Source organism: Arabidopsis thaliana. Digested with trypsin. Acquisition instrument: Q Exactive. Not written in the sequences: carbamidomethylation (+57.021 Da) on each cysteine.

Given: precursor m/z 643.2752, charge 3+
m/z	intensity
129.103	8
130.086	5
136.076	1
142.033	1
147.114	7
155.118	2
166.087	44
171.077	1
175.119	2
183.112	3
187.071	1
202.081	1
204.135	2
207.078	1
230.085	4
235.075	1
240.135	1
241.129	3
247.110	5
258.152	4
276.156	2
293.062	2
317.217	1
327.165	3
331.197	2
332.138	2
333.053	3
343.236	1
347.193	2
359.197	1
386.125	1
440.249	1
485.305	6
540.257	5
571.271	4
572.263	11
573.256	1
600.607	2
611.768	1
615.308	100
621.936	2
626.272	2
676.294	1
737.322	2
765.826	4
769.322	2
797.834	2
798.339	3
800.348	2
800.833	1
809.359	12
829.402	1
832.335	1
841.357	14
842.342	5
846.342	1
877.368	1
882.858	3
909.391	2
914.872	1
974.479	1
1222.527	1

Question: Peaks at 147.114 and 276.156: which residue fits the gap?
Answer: Gap: 129.042 | Match: glutamate (E) | Residue mass: 129.043

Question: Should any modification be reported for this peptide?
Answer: Yep: oxidation on M2 and oxidation on M11.

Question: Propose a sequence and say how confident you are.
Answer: VM[Oxidation]SGGEEAEEM[Oxidation]RENAEK (confident, 99%)

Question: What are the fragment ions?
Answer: {"129.103": "y1-H2O", "130.086": "y1-NH3", "147.114": "y1", "183.112": "b2-CH4SO", "247.110": "b2", "276.156": "y2", "327.165": "b4-CH4SO", "347.193": "y3", "572.263": "y5-H2O", "573.256": "y5-NH3", "611.768": "y10²⁺", "621.936": "parent-CH4SO³⁺", "676.294": "y11²⁺", "737.322": "y13-CH4SO²⁺", "769.322": "y13²⁺", "797.834": "y14²⁺", "798.339": "y14²⁺ isotope", "809.359": "y15-CH4SO²⁺", "832.335": "y15-H2O²⁺", "841.357": "y15²⁺", "914.872": "y16²⁺", "1222.527": "y10"}

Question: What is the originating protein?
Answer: UDP-glycosyltransferase 75C1 (UGT75C1, Q0WW21), residues 413 to 429 (not unique: other genes encoding it, 3).

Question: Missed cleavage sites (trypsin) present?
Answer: The count is 1, after R12.

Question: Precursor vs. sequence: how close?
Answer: The m/z should be 643.2718 in theory, so the error is +5.3 ppm.